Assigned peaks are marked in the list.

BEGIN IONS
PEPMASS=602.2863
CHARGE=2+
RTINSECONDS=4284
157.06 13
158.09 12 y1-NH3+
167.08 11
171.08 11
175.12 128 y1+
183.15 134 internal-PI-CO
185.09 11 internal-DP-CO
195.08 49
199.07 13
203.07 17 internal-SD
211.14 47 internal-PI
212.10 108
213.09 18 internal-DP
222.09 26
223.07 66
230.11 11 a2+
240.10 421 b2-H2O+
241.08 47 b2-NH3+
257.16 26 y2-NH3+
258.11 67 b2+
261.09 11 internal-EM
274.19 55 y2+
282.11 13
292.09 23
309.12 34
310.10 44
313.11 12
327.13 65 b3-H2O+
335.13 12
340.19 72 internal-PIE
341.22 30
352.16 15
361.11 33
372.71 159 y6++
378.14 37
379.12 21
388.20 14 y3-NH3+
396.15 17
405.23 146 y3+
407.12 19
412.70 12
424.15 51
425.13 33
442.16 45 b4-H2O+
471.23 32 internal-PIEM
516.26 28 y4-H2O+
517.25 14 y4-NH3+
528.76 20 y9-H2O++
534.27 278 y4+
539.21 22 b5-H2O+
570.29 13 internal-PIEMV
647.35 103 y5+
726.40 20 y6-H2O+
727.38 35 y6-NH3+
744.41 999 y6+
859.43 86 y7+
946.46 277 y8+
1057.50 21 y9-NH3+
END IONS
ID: EQSDPIEMVR (99%)
Mods: none
Elemental formula: C49H82N14O19S
Share of listed intensity explained: 83%
Cleavages seen: 8 of 9
Protein: Pyruvate dehydrogenase E1 component subunit alpha (pdhA, Q5LR89)
Protein positions: 272-281
Taxon: Ruegeria pomeroyi

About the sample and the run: Organisms in this study: Alteromonas macleodii and Ruegeria pomeroyi DSS-3. Experimental condition: strain: DSS-3; material: cells; medium: acetate. The protein sample was treated with trypsin for digestion. Instrument: Orbitrap Fusion.